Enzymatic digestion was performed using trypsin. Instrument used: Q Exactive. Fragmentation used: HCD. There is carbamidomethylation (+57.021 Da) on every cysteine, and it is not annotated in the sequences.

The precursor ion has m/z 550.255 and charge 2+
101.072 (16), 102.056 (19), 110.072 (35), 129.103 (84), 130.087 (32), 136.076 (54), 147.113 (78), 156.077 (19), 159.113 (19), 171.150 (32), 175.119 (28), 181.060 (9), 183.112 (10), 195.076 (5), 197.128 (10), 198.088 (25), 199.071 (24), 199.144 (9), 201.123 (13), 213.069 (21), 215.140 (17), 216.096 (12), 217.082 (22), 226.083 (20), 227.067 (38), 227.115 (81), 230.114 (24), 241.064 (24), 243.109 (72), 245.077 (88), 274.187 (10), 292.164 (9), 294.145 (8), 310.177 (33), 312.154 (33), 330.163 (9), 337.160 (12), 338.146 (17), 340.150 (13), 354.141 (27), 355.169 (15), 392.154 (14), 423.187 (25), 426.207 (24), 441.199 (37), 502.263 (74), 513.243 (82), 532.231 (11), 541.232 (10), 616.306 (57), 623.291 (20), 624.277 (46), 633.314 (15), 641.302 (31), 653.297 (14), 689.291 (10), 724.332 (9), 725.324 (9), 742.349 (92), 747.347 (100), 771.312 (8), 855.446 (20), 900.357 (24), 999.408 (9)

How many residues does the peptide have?
Its length is 10 residues.

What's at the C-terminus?
A, alanine.

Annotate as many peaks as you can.
227.12: y2 +HA
426.21: y4 +AQ
513.24: y5 +S
641.30: y6 +Q
742.35: y7 +T
245.08: b2 +ED
337.16: y3-H2O
338.15: y3-NH3
623.29: y6-H2O
624.28: y6-NH3
724.33: y7-H2O
725.32: y7-NH3
227.07: b2-H2O
340.15: b3-H2O
441.20: b4-H2O
102.06: a1
217.08: a2
330.16: a3
101.07: Imm-Q
110.07: Imm-H

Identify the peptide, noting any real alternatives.
1. EDITQSAQHA	very strong

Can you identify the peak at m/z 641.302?
The peak at m/z 641.302 comes from y6, that is, the last 6 residues (QSAQHA), charge 1+.